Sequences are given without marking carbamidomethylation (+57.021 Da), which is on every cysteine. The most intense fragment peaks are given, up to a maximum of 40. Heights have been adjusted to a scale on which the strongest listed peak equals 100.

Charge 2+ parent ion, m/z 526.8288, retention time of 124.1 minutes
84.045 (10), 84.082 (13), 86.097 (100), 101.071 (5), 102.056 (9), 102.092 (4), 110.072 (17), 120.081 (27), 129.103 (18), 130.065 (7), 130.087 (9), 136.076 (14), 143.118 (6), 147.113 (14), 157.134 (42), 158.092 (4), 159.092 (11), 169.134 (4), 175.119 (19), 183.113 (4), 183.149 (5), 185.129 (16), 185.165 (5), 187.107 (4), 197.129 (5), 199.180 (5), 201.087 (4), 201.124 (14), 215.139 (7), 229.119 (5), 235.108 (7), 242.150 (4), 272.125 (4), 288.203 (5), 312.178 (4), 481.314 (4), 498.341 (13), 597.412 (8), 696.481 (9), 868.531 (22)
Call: ALGDVVPIIR
Conf.: 0.99
Error: +3.9 ppm | Matched intensity: 53% | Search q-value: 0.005 | Precursor neutral mass: 1051.643 Da
Interpreted peaks:
84.045 10 none
84.082 13 none
86.097 100 Imm-L/I
101.071 5 none
102.056 9 none
102.092 4 none
110.072 17 none
120.081 27 none
129.103 18 none
130.065 7 none
130.087 9 none
136.076 14 none
143.118 6 none
147.113 14 none
157.134 42 a2
158.092 4 y1-17
159.092 11 none
169.134 4 internal-VP-28
175.119 19 y1
183.113 4 none
183.149 5 none
185.129 16 b2
185.165 5 none
187.107 4 none
197.129 5 internal-VP
199.180 5 none
201.087 4 none
201.124 14 none
215.139 7 none
229.119 5 none
235.108 7 none
242.150 4 b3
272.125 4 internal-GDV
288.203 5 y2
312.178 4 none
481.314 4 y4-17
498.341 13 y4
597.412 8 y5
696.481 9 y6
868.531 22 y8

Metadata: Species in the dataset: Caenorhabditis elegans and Homo sapiens. Proteins were cut into peptides with trypsin. Spectra were acquired by HCD fragmentation; the instrument was Q Exactive HF.